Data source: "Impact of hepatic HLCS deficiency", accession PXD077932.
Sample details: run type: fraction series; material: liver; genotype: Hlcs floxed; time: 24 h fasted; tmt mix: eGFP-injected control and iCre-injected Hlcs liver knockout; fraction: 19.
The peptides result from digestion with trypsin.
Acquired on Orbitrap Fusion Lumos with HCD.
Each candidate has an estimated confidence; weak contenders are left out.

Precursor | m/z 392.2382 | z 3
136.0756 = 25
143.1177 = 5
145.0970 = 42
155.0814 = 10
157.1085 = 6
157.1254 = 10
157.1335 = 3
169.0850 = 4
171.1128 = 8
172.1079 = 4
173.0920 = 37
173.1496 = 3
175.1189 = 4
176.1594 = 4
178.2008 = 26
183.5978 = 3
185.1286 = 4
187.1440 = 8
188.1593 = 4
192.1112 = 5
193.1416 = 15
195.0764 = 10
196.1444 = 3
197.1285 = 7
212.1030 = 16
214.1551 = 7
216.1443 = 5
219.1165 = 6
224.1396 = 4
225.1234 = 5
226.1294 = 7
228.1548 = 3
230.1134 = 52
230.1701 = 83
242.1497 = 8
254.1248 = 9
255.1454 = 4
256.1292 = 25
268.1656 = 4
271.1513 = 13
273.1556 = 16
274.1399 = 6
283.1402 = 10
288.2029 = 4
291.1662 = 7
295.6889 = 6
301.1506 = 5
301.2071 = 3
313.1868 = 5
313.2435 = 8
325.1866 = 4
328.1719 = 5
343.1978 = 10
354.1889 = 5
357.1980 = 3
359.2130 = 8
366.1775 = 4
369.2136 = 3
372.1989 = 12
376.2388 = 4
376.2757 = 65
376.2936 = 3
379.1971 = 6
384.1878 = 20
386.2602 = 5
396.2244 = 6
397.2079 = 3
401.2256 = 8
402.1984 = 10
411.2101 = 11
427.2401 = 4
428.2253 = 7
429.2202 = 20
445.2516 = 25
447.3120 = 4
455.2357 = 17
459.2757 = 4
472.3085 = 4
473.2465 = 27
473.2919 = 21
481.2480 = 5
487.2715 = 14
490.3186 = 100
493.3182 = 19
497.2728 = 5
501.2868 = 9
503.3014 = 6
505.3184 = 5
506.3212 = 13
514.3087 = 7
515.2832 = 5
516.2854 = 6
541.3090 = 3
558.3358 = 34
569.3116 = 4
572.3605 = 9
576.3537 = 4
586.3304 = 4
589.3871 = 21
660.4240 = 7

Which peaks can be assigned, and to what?
376.2757 (y1 +K(+229.16)); 490.3186 (y2 +N); 589.3871 (y3 +V); 660.4240 (y4 +A); 173.0920 (b2 +TA); 274.1399 (b3 +T); 402.1984 (b4 +Q); 515.2832 (b5 +L); 472.3085 (y2-H2O); 473.2919 (y2-NH3); 572.3605 (y3-NH3); 155.0814 (b2-H2O); 256.1292 (b3-H2O); 384.1878 (b4-H2O); 497.2728 (b5-H2O); 145.0970 (a2); 283.1402 (int(ATQ-H2O)); 301.1506 (int(ATQ)); 313.1868 (int(QLA)); 325.1866 (int(TQL-H2O)); 343.1978 (int(TQL)); 230.1701 (intact tag)

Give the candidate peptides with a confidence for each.
TATQLAVNK(+229.16)
Chance of being right: 99%

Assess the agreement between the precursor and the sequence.
The error is +0.6 ppm relative to the theoretical m/z of 392.2380.

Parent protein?
T-complex protein 1 subunit eta (Cct7, P80313), residues 127 to 135.

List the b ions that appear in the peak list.
b2, b3, b4 and b5.

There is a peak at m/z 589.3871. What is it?
At m/z 589.3871 the ion is y3, which denotes the last 3 residues (VNK), charge 1+.